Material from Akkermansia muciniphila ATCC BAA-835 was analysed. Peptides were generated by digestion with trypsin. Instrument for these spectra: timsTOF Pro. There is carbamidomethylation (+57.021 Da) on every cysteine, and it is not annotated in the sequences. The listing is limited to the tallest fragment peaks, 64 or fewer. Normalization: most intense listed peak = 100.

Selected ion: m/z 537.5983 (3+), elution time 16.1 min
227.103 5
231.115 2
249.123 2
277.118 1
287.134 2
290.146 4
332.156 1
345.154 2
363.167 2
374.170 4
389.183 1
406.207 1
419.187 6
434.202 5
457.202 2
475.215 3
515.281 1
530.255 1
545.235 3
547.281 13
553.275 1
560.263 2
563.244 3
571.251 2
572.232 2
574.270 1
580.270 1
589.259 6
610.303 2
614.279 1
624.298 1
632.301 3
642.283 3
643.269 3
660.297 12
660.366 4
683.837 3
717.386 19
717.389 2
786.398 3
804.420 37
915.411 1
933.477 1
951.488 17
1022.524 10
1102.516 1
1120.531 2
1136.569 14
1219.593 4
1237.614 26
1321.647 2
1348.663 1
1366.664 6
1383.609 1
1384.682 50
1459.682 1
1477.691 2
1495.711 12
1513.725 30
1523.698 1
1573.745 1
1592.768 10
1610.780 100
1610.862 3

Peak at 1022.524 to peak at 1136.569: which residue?
Here the gap is 114.045, a match for asparagine (N) with its residue mass of 114.043.

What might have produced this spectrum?
PEFTNAFSGLKEDR
Confidence in the match: 99%

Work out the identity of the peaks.
227.10	b2+
249.12	internal FT
277.12	internal EF
287.13	internal TNA
290.15	y2+
345.15	internal FTN-H2O
363.17	internal FTN
374.17	b3+
419.19	y3+
434.20	internal FTNA
457.20	b4-H2O+
475.22	b4+
530.26	y4-NH3+
547.28	y4+
571.25	b5-H2O+
572.23	b5-NH3+
589.26	b5+
610.30	y11-H2O++
632.30	a6+
642.28	b6-H2O+
643.27	b6-NH3+
660.30	b6+
660.37	y5+
683.84	y12-H2O++
717.39	y6+
804.42	y7+
933.48	y8-H2O+
951.49	y8+
1022.52	y9+
1136.57	y10+
1219.59	y11-H2O+
1237.61	y11+
1321.65	b12+
1366.66	y12-H2O+
1384.68	y12+
1495.71	y13-H2O+
1513.73	y13+
1610.78	precursor+

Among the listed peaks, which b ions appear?
b2, b3, b4, b5, b6 and b12.

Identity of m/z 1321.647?
mz=1321.647; ion=b12+; description=the first 12 residues (PEFTNAFSGLKE), charge 1+